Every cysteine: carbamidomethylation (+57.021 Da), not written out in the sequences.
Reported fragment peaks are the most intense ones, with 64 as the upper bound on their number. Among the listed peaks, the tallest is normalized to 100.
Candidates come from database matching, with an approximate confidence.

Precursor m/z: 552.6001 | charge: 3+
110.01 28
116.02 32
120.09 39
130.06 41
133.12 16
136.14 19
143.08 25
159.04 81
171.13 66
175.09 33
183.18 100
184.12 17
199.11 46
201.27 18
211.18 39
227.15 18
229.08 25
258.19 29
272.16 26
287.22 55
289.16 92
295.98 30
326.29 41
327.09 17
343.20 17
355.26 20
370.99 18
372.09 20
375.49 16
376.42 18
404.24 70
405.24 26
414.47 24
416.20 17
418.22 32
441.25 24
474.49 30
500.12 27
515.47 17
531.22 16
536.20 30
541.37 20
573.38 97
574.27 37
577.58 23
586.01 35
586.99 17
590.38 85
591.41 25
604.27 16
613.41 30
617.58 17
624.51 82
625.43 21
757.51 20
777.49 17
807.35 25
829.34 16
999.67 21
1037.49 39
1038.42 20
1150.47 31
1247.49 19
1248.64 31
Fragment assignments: {"Imm-W": 159.04, "a2": 171.13, "y1": 175.09, "b2": 199.11, "y3-NH3": 272.16, "y3": 289.16, "y4 or y7²⁺": 404.24, "b8-H2O²⁺": 416.20, "y5": 590.38, "y5 iso1": 591.41, "y11²⁺": 624.51, "y7": 807.35, "y9": 1037.49, "y9 iso1": 1038.42, "y10": 1150.47, "y11": 1247.49}
Rank 1: VVPIPLDDGCWDGGR, 0.99
PTMs: only the fixed ones
Calculated mass: 1654.7773 Da
Error: +0.7 ppm
Intensity explained: 36%
Bond coverage: 8 of 14
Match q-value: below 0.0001
Observed mass: 1654.778 Da

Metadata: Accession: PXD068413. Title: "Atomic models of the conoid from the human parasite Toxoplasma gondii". The sample was taken from Toxoplasma gondii. The peptides result from digestion with trypsin. What were the spectra measured on? Orbitrap Eclipse. Fragment tolerance: 0.5 m/z.